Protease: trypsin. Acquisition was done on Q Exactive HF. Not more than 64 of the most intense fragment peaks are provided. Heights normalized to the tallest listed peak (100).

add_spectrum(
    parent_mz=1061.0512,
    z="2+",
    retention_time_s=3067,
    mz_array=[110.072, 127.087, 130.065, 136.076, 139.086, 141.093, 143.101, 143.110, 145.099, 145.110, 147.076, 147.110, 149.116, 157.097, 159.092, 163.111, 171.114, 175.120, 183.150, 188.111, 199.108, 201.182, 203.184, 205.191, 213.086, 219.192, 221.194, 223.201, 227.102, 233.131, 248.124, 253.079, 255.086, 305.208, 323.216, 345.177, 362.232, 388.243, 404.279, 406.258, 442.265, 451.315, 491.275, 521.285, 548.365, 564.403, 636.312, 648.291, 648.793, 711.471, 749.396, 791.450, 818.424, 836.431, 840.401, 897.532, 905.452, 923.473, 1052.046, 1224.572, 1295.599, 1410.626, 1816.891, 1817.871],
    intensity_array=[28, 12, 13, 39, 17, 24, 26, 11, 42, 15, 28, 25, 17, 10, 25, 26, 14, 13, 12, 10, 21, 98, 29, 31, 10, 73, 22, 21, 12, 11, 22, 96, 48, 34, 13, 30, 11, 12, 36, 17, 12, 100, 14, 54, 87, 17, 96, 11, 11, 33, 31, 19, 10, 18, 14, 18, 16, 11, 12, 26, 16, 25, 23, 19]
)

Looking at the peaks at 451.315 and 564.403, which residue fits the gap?
The gap comes to 113.088. The residue that fits is leucine or isoleucine (L/I), residue mass 113.084.

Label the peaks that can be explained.
imm W	159.092
b(1)	406.258
y(1)	451.315
b(2)	521.285
y(2)	564.403
b(3)	636.312
y(3)	711.471
b(4)	749.396
b(5)-18	818.424
b(5)	836.431
y(5)	897.532
b(6)-18	905.452
parent-18^2	1052.046
b(8)	1224.572
b(9)	1295.599
b(10)	1410.626

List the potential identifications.
[+304.2054]-TDDISSWDADFLK[+304.2054]
Certainty: firm

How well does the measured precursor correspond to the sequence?
The m/z should be 1061.0516 in theory, so the error is -0.4 ppm.

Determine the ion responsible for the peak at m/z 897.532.
The peak at m/z 897.532 belongs to y(5), i.e. the last 5 residues (ADFLK), charge 1+.

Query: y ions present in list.
y1, y2, y3 and y5.